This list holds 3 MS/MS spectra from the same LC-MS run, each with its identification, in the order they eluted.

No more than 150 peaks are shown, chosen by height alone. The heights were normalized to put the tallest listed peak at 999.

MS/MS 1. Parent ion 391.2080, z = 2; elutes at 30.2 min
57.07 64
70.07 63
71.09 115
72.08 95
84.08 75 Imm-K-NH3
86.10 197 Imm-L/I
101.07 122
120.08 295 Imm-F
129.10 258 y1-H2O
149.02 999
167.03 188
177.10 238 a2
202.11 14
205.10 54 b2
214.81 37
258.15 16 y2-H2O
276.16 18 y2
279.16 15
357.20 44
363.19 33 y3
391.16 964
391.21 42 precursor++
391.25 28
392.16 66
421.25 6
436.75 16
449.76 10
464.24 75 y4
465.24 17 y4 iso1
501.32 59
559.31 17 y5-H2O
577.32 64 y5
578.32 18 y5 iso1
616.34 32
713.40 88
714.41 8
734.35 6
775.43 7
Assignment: GFLTSEK (prob. 0.99)
Mods: none
Monoisotopic mass: 780.4018 Da
Cleavages seen: 4 of 6

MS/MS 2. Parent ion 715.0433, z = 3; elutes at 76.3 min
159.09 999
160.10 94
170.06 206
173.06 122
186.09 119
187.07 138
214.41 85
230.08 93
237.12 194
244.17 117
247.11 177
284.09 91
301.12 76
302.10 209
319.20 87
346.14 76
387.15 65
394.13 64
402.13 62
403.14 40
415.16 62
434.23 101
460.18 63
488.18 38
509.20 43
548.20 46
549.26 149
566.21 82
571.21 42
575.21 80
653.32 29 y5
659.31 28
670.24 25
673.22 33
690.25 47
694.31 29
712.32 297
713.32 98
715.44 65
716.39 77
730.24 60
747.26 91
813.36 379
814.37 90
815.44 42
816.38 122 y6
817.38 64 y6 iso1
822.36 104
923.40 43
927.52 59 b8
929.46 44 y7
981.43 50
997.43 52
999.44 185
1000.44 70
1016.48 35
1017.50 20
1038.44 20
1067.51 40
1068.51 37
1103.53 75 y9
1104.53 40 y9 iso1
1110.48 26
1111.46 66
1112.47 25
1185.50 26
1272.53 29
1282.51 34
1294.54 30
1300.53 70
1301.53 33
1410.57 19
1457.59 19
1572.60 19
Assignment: IKVSEQELLSSIYDYEVK (prob. 0.90)
Mods: none
Monoisotopic mass: 2142.1096 Da
Cleavages seen: 5 of 17

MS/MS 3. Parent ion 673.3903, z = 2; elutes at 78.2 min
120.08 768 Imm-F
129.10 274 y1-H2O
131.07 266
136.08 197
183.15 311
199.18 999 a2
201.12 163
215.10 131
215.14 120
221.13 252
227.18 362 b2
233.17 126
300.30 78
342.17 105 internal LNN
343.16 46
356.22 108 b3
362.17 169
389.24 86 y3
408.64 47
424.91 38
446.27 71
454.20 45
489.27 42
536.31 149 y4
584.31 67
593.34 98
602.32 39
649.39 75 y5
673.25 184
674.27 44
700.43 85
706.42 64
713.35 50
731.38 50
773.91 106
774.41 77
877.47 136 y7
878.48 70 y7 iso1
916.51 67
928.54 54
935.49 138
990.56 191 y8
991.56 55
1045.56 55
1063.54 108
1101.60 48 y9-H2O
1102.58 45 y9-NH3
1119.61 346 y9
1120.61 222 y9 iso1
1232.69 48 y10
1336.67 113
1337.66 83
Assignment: IIELNNIFLEK (prob. 0.99)
Mods: none
Monoisotopic mass: 1344.7653 Da
Cleavages seen: 7 of 10

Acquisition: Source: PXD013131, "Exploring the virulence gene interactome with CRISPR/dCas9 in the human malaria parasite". The sample originates from Plasmodium falciparum 3D7. The study identifies proteins associated with var virulence gene regulatory elements in Plasmodium falciparum by targeting a tagged, catalytically inactive Cas9 to var promoters or introns, cross-linking, and immunoprecipitating chromatin for label-free proteomics. A non-targeted dCas9 strain served as background control, with replicate immunoprecipitations per strain. Sample conditions: strain: 3D7. Enzyme used for proteolysis: trypsin. Instrument used: Q Exactive HF-X. Fragmentation used: HCD.